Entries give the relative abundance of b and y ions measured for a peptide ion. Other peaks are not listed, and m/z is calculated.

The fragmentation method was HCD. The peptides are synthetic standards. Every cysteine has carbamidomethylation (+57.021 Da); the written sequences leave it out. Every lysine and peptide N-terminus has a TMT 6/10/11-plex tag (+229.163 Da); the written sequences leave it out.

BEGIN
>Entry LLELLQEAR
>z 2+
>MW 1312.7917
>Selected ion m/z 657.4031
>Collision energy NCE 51
         m/z       height   annotation
     175.119           53           y1
     246.156           47           y2
     343.254           54           b1
     365.216            1         y6++
     375.199            4           y3
     456.338           37           b2
     503.257            4           y4
     585.381          100           b3
     616.341            3           y5
     698.465           30           b4
     729.425            7           y6
     811.549            5           b5
     858.468            2           y7
     971.552            2           y8
END

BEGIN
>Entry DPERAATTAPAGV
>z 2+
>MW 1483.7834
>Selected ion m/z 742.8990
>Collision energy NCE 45
         m/z       height   annotation
     118.086           10           y1
     175.108           14           y2
     246.145           11           y3
     343.198           30           y4
     345.197          100           b1
     414.235            4           y5
     435.238            4         b6++
     442.250            5           b2
     485.761            7         b7++
     522.278           23        y11++
     536.285           18         b8++
     571.292           14           b3
     571.804           11         b9++
     620.330            5        b10++
     655.849            2        b11++
     684.359            3        b12++
     727.394           11           b4
     869.468            2           b6
     914.505            3          y10
     970.516            2           b7
    1043.548            4          y11
    1071.563            5           b8
    1140.601           21          y12
    1142.600            3           b9
END

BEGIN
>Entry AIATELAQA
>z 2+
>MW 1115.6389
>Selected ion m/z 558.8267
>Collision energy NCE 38
         m/z       height   annotation
     218.114            8           y2
     289.151            2           y3
     301.207            7           b1
     414.291           12           b2
     485.328           14           b3
     586.376           15           b4
     715.419          100           b5
     828.503           29           b6
     899.540           10           b7
END

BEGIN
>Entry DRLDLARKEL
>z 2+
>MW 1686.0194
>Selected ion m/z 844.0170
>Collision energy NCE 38
         m/z       height   annotation
     345.197           20           b1
     501.298           16           b2
     614.382            9           b3
     618.402           33           y3
     671.922          100         y9++
     713.948           13         b8++
     729.409           99           b4
     778.470           87         b9++
     845.541           18           y5
     958.625          100           y6
    1073.652           12           y7
    1186.736           23           y8
END

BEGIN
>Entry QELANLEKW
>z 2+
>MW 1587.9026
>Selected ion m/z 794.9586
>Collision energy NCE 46
         m/z       height   annotation
     358.229           76           b1
     487.271          100           b2
     562.355           18           y2
     600.355           40           b3
     671.393           27           b4
     691.398            6           y3
     785.435           30           b5
     804.482            3           y4
     898.520            5           b6
     918.525            2           y5
     989.562            2           y6
    1027.562            4           b7
    1102.646            1           y7
END